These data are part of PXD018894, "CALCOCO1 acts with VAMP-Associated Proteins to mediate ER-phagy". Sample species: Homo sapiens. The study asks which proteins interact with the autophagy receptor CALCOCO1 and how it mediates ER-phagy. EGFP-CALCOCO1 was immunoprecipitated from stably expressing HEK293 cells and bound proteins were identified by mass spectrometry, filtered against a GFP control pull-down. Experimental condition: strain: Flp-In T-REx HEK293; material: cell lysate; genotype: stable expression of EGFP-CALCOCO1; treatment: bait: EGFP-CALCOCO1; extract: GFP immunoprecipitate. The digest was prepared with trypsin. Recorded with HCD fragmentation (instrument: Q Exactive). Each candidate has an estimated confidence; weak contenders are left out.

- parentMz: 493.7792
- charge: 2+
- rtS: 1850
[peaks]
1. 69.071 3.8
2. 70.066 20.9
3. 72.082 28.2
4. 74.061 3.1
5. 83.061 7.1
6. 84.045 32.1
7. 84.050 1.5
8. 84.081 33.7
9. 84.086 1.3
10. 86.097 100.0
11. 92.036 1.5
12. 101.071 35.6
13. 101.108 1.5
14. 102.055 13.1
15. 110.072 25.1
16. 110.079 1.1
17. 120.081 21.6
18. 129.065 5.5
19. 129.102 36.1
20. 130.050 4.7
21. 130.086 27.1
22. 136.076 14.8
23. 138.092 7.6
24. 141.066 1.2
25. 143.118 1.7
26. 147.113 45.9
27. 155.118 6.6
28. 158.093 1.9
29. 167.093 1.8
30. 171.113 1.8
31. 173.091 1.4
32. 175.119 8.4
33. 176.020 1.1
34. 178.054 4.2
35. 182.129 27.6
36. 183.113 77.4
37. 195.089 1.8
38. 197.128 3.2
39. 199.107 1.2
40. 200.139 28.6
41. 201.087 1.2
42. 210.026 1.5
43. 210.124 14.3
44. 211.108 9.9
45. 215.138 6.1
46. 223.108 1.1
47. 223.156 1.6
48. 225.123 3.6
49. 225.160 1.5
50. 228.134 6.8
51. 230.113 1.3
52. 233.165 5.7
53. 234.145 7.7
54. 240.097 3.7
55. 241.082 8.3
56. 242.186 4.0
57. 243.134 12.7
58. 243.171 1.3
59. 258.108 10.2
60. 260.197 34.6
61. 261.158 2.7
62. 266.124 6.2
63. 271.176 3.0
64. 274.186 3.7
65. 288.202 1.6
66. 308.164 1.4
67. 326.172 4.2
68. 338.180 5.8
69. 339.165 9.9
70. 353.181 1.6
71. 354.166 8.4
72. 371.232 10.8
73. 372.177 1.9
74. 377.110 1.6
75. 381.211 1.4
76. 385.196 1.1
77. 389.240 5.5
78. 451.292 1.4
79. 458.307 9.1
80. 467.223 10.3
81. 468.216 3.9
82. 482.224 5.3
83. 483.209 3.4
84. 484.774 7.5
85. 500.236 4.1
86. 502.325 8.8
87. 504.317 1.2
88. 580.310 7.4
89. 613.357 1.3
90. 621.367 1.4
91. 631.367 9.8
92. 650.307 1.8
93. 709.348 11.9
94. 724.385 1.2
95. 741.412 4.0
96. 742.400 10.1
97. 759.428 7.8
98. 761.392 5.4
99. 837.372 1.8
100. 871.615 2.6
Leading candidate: QVQELELK, probability 0.99
Elemental formula: C43H75N11O15
Bonds covered: 6 of 7
Stretches of unproven order: Q1-V2
Explained peaks: 72.082 = immonium V, 84.045 = immonium E-18, 84.081 = immonium K-17, 86.097 = immonium L/I, 101.071 = a1, 101.108 = immonium K, 102.055 = immonium E, 129.102 = y1-18, 130.086 = y1-17, 147.113 = y1, 200.139 = a2, 210.124 = b2-18, 211.108 = b2-17, 215.138 = internal EL-28, 225.123 = internal EL-18, 228.134 = b2, 230.113 = internal QE-28, 240.097 = internal QE-18, 242.186 = y2-18, 243.134 = internal EL, 243.171 = y2-17, 258.108 = internal QE, 260.197 = y2, 338.180 = b3-18, 339.165 = b3-17, 354.166 = internal ELE-18, 371.232 = y3-18, 372.177 = internal ELE, 389.240 = y3, 467.223 = b4-18, 484.774 = prec-18(2+), 500.236 = internal QELE, 502.325 = y4, 580.310 = b5-18, 613.357 = y5-18, 631.367 = y5, 709.348 = b6-18, 741.412 = y6-18, 742.400 = y6-17, 759.428 = y6